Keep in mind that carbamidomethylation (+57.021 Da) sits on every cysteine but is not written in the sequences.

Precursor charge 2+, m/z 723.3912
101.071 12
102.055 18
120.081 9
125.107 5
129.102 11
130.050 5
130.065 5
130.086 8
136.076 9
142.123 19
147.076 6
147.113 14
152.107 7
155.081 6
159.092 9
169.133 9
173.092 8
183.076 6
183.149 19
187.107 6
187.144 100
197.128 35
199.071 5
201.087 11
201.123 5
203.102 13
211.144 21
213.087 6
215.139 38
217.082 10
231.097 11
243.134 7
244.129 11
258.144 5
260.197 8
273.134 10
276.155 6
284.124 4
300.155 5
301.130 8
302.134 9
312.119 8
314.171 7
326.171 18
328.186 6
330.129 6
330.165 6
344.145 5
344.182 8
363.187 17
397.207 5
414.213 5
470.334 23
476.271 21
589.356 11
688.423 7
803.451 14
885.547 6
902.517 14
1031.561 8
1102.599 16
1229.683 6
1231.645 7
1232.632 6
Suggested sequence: LTEAEVDVILSEK
Chance of being right: 0.99
Could also be: nothing close
Mods: none
Formula: C63H108N14O24
Theoretical neutral mass: 1444.7661 Da
Matched intensity: 68%
Bond coverage: 11 of 12
Protein: Uncharacterized AAA domain-containing protein ycf46 (Synpcc7942_0417, Q31R70)
Protein's organism: Synechococcus elongatus
Residues whose order the peaks leave open: L1-T2
Fragment assignments: 102.055 -> E immonium, 129.102 -> y1-H2O, 130.086 -> y1-NH3, 147.113 -> y1, 173.092 -> internal EA-CO, 183.076 -> internal EA-H2O, 187.144 -> a2, 197.128 -> b2-H2O, 199.071 -> internal SE-H2O, 201.087 -> internal EA, 201.123 -> internal LS, 203.102 -> internal TE-CO, 213.087 -> internal TE-H2O, 215.139 -> b2, 217.082 -> internal SE, 231.097 -> internal TE, 258.144 -> y2-H2O, 276.155 -> y2, 284.124 -> internal TEA-H2O, 300.155 -> internal AEV, 302.134 -> internal TEA, 312.119 -> internal EAE-H2O, 314.171 -> internal VDV, 326.171 -> b3-H2O, 328.186 -> internal DVI, 330.129 -> internal EAE, 330.165 -> internal LSE, 344.145 -> internal EVD, 344.182 -> b3, 363.187 -> y3, 397.207 -> b4-H2O, 476.271 -> y4, 589.356 -> y5, 688.423 -> y6, 803.451 -> y7, 902.517 -> y8, 1031.561 -> y9, 1102.599 -> y10, 1231.645 -> y11

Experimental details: The biological source of the sample is Synechococcus elongatus PCC 7942 = FACHB-805. Conditions of this sample: strain: PCC 7942; material: isolated thylakoid membranes; genotype: wild type; medium: BG11; treatment: growth light (40 µmol photons m-2 s-1); time: 14 days. Enzymatic digestion was performed using trypsin. Recorded on Q Exactive.